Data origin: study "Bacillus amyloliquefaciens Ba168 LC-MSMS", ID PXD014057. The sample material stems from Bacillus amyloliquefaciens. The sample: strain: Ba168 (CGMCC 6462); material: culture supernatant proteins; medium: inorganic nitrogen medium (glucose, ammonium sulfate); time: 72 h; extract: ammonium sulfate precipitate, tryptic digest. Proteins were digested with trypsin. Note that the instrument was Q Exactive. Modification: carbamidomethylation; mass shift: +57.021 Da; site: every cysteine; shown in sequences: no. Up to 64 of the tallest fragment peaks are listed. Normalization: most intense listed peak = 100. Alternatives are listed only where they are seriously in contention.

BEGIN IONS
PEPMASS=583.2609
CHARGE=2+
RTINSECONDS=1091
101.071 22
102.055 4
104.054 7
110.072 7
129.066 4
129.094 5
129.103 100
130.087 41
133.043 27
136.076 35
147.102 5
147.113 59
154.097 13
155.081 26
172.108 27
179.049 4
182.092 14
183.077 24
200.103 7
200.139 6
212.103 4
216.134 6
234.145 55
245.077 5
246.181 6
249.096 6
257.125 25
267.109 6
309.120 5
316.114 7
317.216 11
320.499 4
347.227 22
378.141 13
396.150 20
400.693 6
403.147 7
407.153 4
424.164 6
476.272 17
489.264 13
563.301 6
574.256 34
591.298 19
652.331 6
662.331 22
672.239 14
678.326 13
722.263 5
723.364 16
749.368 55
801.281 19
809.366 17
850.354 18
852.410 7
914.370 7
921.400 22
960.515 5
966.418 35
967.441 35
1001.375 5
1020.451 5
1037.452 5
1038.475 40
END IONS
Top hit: QAGCSADELSK (very strong)
Modified residues: only the fixed ones
Calculated mass: 1164.5081 Da
Mass error: -0.7 ppm
Backbone bonds with an ion: 10 of 10
Precursor neutral mass: 1164.507 Da
Order taken from the database: none
Peak identities:
y1-18	129.10
y1	147.11
y7	749.37
y2	234.15
y1-17	130.09
y9	966.42
precursor-18^2+	574.26
a2	172.11
Imm-C(cam)	133.04
b3	257.13
b2-17	183.08
y3	347.23
a1	101.07
y6	662.33
y5	591.30
b8-18	801.28
y4	476.27
b2-18	182.09
b7-18	672.24
internal SADE	403.15
b9-18	914.37
b2	200.10
internal ADE	316.11
y2-18	216.13
internal DE	245.08
y10	1037.45
Imm-E	102.06
internal AG	129.07